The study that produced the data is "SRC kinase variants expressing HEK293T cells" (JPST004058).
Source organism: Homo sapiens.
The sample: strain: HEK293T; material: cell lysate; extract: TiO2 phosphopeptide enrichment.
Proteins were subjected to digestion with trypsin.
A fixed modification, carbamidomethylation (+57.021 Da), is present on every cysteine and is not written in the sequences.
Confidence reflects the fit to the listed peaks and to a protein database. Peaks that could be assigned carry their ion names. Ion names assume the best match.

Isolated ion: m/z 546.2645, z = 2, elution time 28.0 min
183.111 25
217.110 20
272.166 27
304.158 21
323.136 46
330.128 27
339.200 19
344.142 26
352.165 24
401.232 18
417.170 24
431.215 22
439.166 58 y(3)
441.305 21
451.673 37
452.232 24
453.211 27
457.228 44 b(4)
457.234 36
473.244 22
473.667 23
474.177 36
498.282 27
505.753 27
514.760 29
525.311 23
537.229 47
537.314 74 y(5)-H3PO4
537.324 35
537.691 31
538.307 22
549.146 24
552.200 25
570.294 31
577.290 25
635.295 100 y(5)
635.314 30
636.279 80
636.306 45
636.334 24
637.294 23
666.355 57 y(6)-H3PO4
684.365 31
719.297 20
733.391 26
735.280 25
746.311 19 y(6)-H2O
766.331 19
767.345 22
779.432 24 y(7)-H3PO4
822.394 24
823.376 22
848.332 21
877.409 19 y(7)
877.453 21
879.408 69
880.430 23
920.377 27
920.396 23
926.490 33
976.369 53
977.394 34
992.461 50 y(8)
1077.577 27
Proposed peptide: VDLEPVS[Phospho]PR, 99%
Modifications: phosphorylation on S7
Theoretical neutral mass: 1090.5060 Da
Matched intensity: 22%
From protein: Nck-associated protein 5-like (NCKAP5L, Q9HCH0)
Species: Homo sapiens
Observed mass: 1090.514 Da
Order not fixed by the main ion series: L3-E4, P5-V6, S7-R9